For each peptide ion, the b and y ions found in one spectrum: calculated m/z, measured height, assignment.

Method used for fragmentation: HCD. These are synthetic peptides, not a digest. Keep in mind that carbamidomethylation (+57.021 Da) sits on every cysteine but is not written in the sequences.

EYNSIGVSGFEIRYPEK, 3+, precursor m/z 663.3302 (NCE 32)
147.113 : 13 y1; 187.108 : 2 y3++; 276.155 : 1 y2;
293.113 : 9 b2; 373.208 : 13 y3; 407.156 : 3 b3;
467.753 : 2 y7++; 494.188 : 3 b4; 536.271 : 6 y4;
541.287 : 3 y8++; 569.798 : 11 y9++; 613.314 : 53 y10++;
662.848 : 24 y11++; 691.359 : 100 y12++; 692.373 : 28 y5;
747.901 : 22 y13++; 791.417 : 14 y14++; 805.457 : 13 y6;
808.391 : 1 b14++; 848.439 : 10 y15++; 934.499 : 13 y7;
1081.568 : 8 y8; 1138.589 : 14 y9; 1225.621 : 25 y10;
1324.690 : 2 y11; 1381.711 : 8 y12

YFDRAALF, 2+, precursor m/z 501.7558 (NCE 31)
166.086 : 77 y1; 279.170 : 14 y2; 311.139 : 3 b2;
362.674 : 5 b6++; 577.346 : 10 y5; 582.267 : 11 b4;
653.304 : 14 b5; 692.373 : 66 y6; 724.341 : 100 b6;
837.425 : 51 b7; 839.441 : 52 y7

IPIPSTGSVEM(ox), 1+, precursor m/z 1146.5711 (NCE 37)
166.053 : 21 y1; 211.144 : 100 b2; 295.096 : 33 y2;
324.228 : 16 b3; 394.164 : 36 y3; 421.281 : 13 b4;
481.196 : 4 y4; 508.313 : 4 b5; 538.218 : 5 y5;
609.361 : 1 b6; 639.265 : 7 y6; 666.382 : 2 b7;
726.297 : 3 y7; 753.414 : 5 b8; 823.350 : 25 y8;
852.483 : 3 b9; 936.434 : 1 y9

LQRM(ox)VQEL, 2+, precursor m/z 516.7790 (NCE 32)
132.102 : 77 y1; 242.150 : 58 b2; 261.145 : 12 y2;
273.147 : 15 b4++; 322.681 : 27 b5++; 386.710 : 50 b6++;
398.251 : 15 b3; 451.232 : 28 b7++; 545.286 : 35 b4;
644.355 : 88 b5; 772.413 : 100 b6; 791.408 : 32 y6;
901.456 : 50 b7; 919.467 : 18 y7

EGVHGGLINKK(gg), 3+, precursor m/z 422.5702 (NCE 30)
187.071 : 3 b2; 261.156 : 3 y1; 269.124 : 1 b6++;
308.692 : 3 y4++; 365.235 : 1 y5++; 389.251 : 38 y2;
393.745 : 1 y6++; 423.199 : 7 b4; 439.230 : 3 b9++;
480.220 : 2 b5; 490.785 : 11 y8++; 503.294 : 100 y3;
537.242 : 16 b6; 540.320 : 5 y9++; 568.830 : 6 y10++;
616.378 : 23 y4; 650.326 : 46 b7; 729.462 : 13 y5;
763.410 : 5 b8; 786.483 : 10 y6; 843.505 : 4 y7;
877.453 : 4 b9; 1005.548 : 2 b10

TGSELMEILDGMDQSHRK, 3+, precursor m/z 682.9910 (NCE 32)
147.113 : 31 y1; 159.076 : 38 b2; 246.108 : 15 b3;
375.151 : 8 b4; 479.730 : 16 y8++; 488.235 : 8 b5;
527.305 : 7 y4; 537.243 : 15 y9++; 593.785 : 30 y10++;
650.327 : 23 y11++; 655.363 : 23 y5; 714.849 : 46 y12++;
770.390 : 12 y6; 780.369 : 100 y13++; 836.911 : 39 y14++;
901.431 : 22 y7; 944.948 : 9 y16++; 958.452 : 32 y8;
973.459 : 19 y17++; 1073.479 : 24 y9; 1186.563 : 19 y10

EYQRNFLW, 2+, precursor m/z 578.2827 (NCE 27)
205.097 : 87 y1; 293.113 : 3 b2; 318.181 : 21 y2;
346.162 : 2 b5++; 419.696 : 14 b6++; 421.172 : 1 b3;
577.273 : 3 b4; 691.316 : 9 b5; 735.394 : 10 y5;
838.384 : 50 b6; 863.452 : 18 y6; 951.468 : 100 b7;
1026.516 : 1 y7

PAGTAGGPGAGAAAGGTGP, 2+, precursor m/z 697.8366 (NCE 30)
116.071 : 62 y1; 169.097 : 4 b2; 173.092 : 100 y2;
226.119 : 6 b3; 274.140 : 15 y3; 327.166 : 8 b4;
331.161 : 6 y4; 388.183 : 7 y5; 398.203 : 6 b5;
455.225 : 5 b6; 459.220 : 9 y6; 512.246 : 6 b7;
666.321 : 6 b9; 737.358 : 12 b10; 794.379 : 10 b11;
865.416 : 22 b12; 936.453 : 20 b13; 1007.490 : 18 b14;
1064.512 : 8 b15; 1121.533 : 8 b16; 1222.581 : 14 b17;
1279.603 : 6 b18

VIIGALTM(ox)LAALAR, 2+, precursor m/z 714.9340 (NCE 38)
175.119 : 26 y1; 213.160 : 100 b2; 246.156 : 14 y2;
326.244 : 3 b3; 359.240 : 12 y3; 381.221 : 2 y7++;
383.265 : 10 b4; 430.277 : 26 y4; 431.744 : 5 y8++;
454.302 : 9 b5; 488.286 : 2 y9++; 501.314 : 34 y5;
614.398 : 35 y6; 761.434 : 19 y7; 862.482 : 38 y8;
975.566 : 16 y9; 1046.603 : 7 y10; 1103.624 : 34 y11;
1216.708 : 17 y12

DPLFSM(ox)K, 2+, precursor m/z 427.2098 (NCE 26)
147.113 : 12 y1; 213.087 : 40 b2; 294.148 : 7 y2;
321.170 : 7 y5++; 326.171 : 30 b3; 369.696 : 73 y6++;
381.180 : 44 y3; 473.239 : 5 b4; 528.249 : 100 y4;
560.271 : 2 b5; 641.333 : 59 y5; 738.385 : 3 y6